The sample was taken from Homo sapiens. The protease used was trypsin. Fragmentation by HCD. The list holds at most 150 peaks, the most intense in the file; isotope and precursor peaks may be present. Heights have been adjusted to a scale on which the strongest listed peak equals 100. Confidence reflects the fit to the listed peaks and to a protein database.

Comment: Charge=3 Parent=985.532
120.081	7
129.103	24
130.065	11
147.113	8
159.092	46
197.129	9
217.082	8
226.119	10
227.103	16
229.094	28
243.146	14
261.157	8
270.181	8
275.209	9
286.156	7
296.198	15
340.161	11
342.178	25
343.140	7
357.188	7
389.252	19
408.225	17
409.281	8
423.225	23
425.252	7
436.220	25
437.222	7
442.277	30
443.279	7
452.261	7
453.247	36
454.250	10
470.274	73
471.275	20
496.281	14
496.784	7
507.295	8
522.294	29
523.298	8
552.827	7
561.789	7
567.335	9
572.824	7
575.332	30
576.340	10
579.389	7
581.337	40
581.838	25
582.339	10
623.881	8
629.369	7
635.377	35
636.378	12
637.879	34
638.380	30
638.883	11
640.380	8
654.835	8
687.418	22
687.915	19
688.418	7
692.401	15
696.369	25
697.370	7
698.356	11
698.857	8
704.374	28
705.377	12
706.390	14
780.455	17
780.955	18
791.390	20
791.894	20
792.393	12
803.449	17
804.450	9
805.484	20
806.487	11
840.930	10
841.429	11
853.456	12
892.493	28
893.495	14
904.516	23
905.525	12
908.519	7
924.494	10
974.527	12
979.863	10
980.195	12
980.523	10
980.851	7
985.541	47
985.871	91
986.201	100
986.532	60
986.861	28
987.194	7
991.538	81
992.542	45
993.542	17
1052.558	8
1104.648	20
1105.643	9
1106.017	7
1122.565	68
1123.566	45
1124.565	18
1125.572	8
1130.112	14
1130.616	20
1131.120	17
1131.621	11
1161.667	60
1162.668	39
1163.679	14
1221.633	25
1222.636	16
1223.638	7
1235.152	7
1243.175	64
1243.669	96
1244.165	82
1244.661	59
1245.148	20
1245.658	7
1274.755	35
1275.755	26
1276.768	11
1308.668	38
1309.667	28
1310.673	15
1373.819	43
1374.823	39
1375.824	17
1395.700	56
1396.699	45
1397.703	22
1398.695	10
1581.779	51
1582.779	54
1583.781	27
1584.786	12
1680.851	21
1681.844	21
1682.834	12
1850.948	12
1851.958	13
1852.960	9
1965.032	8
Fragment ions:
* 147.113 = y1
* 275.209 = y2
* 389.252 = y3
* 575.332 = y4
* 704.374 = y5
* 803.449 = y6
* 1122.565 = y9
* 561.789 = y9++
* 1221.633 = y10
* 1308.668 = y11
* 654.835 = y11++
* 1395.700 = y12
* 698.356 = y12++
* 1581.779 = y13
* 791.390 = y13++
* 1680.851 = y14
* 840.930 = y14++
* 1850.948 = y16
* 1130.112 = y20++
* 1243.175 = y22++
* 243.146 = b2
* 357.188 = b3
* 470.274 = b4
* 696.369 = b6
* 892.493 = b8
* 496.281 = b9++
* 1104.648 = b10
* 552.827 = b10++
* 1161.667 = b11
* 581.337 = b11++
* 1274.755 = b12
* 637.879 = b12++
* 1373.819 = b13
* 687.418 = b13++
* 780.455 = b14++
* 129.103 = y1-H2O
* 226.119 = b2-NH3
* 340.161 = b3-NH3
* 452.261 = b4-H2O
* 453.247 = b4-NH3
* 974.527 = b9-NH3
* 572.824 = b11-NH3++
* 629.369 = b12-NH3++
* 442.277 = a4
* 979.863 = parent-NH3+++
* 985.541 = parent+++
* 197.129 = internal PV
* 227.103 = internal PE
* 229.094 = internal NN
* 270.181 = internal VIG
* 286.156 = internal VW
* 296.198 = internal PVV
* 342.178 = internal NNI
* 409.281 = internal PVVI
* 423.225 = internal PEPV
* 522.294 = internal PEPVV
* 579.389 = internal PVVIGI
* 635.377 = internal PEPVVI
* 159.092 = immonium W
* 443.279 = a4 M+1
* 454.250 = b4-NH3 M+1
* 471.275 = b4 M+1
* 496.784 = b9++ M+1
* 523.298 = internal PEPVV M+1
* 576.340 = y4 M+1
* 581.838 = b11++ M+1
* 582.339 = b11++ M+2
* 636.378 = internal PEPVVI M+1
* 638.380 = b12++ M+1
* 638.883 = b12++ M+2
* 687.915 = b13++ M+1
* 688.418 = b13++ M+2
* 697.370 = b6 M+1
* 698.857 = y12++ M+1
* 705.377 = y5 M+1
* 780.955 = b14++ M+1
* 791.894 = y13++ M+1
* 792.393 = y13++ M+2
* 804.450 = y6 M+1
* 841.429 = y14++ M+1
* 893.495 = b8 M+1
* 980.195 = parent-NH3+++ M+1
* 980.523 = parent-NH3+++ M+2
* 980.851 = parent-NH3+++ M+3
* 985.871 = parent+++ M+1
* 986.201 = parent+++ M+2
* 986.532 = parent+++ M+3
* 1105.643 = b10 M+1
* 1123.566 = y9 M+1
* 1124.565 = y9 M+2
* 1125.572 = y9 M+3
* 1130.616 = y20++ M+1
* 1131.120 = y20++ M+2
* 1131.621 = y20++ M+3
* 1162.668 = b11 M+1
* 1163.679 = b11 M+2
* 1222.636 = y10 M+1
* 1223.638 = y10 M+2
* 1243.669 = y22++ M+1
* 1244.165 = y22++ M+2
* 1244.661 = y22++ M+3
* 1275.755 = b12 M+1
* 1276.768 = b12 M+2
* 1309.667 = y11 M+1
* 1310.673 = y11 M+2
* 1374.823 = b13 M+1
* 1375.824 = b13 M+2
* 1396.699 = y12 M+1
* 1397.703 = y12 M+2
* 1398.695 = y12 M+3
* 1582.779 = y13 M+1
* 1583.781 = y13 M+2
* 1584.786 = y13 M+3
* 1681.844 = y14 M+1
* 1682.834 = y14 M+2
* 1851.958 = y16 M+1
* 1852.960 = y16 M+2
Match: KNNIPEPVVIGIVWSSVMSTVEWNKK 0.99
Chemical formula: C135H216N34O38S
Calculated monoisotopic mass: 2953.5735 Da
Taxon: Homo sapiens
Observed mass: 2953.574 Da